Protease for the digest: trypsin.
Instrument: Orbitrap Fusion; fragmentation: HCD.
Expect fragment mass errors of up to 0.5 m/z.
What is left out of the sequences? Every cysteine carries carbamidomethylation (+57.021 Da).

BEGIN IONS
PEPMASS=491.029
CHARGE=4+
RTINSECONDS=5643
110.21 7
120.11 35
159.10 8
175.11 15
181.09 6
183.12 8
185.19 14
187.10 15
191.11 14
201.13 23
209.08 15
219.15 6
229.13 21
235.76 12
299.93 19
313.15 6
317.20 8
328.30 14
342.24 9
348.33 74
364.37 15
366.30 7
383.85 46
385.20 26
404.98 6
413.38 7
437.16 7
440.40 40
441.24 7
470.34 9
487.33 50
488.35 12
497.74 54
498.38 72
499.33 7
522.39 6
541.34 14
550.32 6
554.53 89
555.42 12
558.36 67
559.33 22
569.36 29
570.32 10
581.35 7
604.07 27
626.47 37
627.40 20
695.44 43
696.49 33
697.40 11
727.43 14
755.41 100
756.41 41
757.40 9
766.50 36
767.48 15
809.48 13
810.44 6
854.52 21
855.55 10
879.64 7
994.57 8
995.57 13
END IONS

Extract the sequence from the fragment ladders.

The precursor at m/z 491.029 with charge 4+ has a neutral mass of 1960.087 Da.

y ions read from the C-terminal end; the starting point is water plus a proton (19.018):
y1 175.11: +156.09 = R
y3 317.20: +142.09 = possibly A + A
y5 487.33: +170.13 = possibly A + V, or G + L/I
y6 558.36: +71.03 = A
y7 695.44: +137.08 = H
y8 766.50: +71.06 = A
y9 879.64: +113.14 = L/I
y10 994.57: +114.93 = D
MH+ minus the last y ion: 966.52 = a stretch that the mass alone does not identify

b series (read from the N-terminus; start 1.007, a proton):
b 385.20: +384.19 = a stretch that the mass alone does not identify
b 498.38: +113.18 = L/I
b 569.36: +70.98 = A
b 626.47: +57.11 = G
b 755.41: +128.94 = E
b 854.52: +99.11 = V

Across the two ladders, b 854.52 to the complement of y 994.57: 113.01 = L/I

Sequence with mass gaps: [384.19 Da]LAGEVLDLAHA[170.13 Da][142.09 Da]R. I and L are not distinguished.

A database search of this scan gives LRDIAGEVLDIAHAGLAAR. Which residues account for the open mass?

384.19: LRD, 384.212 by calculation
170.13: GL, 170.106 by calculation
142.09: AA, 142.074 by calculation
Whole peptide: calculated 1960.085 Da, measured 1960.087.

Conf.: 99%
Fragment assignments: {"110.21": "immonium H", "159.10": "y3++", "175.11": "y1+", "229.13": "y2-NH3+", "317.20": "y3+", "348.33": "y7++", "383.85": "y8++", "385.20": "b3+", "413.38": "y4-NH3+", "440.40": "y9++", "470.34": "y5-NH3+ or a4+", "487.33": "y5+", "488.35": "y5+ isotope", "497.74": "y10++", "498.38": "b4+", "499.33": "b4+ isotope", "541.34": "y6-NH3+ or a5+", "554.53": "y11++", "558.36": "y6+", "559.33": "y6+ isotope", "569.36": "b5+", "570.32": "b5+ isotope", "604.07": "y12++", "626.47": "b6+", "695.44": "y7+", "727.43": "a7+", "755.41": "b7+", "756.41": "b7+ isotope", "766.50": "y8+", "767.48": "y8+ isotope", "854.52": "b8+", "855.55": "b8+ isotope", "879.64": "y9+", "994.57": "y10+"}